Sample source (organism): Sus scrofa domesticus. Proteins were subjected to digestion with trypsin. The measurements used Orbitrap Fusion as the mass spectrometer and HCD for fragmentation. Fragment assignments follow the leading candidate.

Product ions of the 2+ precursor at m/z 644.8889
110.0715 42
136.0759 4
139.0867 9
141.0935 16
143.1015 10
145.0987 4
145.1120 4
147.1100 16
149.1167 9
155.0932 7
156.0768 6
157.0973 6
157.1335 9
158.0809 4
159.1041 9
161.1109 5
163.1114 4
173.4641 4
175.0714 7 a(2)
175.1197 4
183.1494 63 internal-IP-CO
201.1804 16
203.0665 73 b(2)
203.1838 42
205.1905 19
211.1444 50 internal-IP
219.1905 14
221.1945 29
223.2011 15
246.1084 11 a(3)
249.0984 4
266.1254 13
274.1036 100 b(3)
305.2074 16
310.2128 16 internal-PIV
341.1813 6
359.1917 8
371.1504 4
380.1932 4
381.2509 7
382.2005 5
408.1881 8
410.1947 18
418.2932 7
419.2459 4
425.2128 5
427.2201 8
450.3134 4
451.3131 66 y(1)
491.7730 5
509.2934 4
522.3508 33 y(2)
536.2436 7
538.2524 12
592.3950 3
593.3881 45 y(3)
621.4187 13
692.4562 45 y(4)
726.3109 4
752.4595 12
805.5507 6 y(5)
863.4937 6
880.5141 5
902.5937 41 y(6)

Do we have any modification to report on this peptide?
The answer is yes: an iTRAQ 8-plex tag on K10.

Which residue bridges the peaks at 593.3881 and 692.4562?
A difference of 99.0681 is observed; it matches valine (V), residue mass 99.0684.

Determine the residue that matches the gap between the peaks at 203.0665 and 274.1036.
The step is 71.0371; alanine (A) has residue mass 71.0371 and matches it.

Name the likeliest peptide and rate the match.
{"SDAIPIVAAK[+304.2054]": "99%"}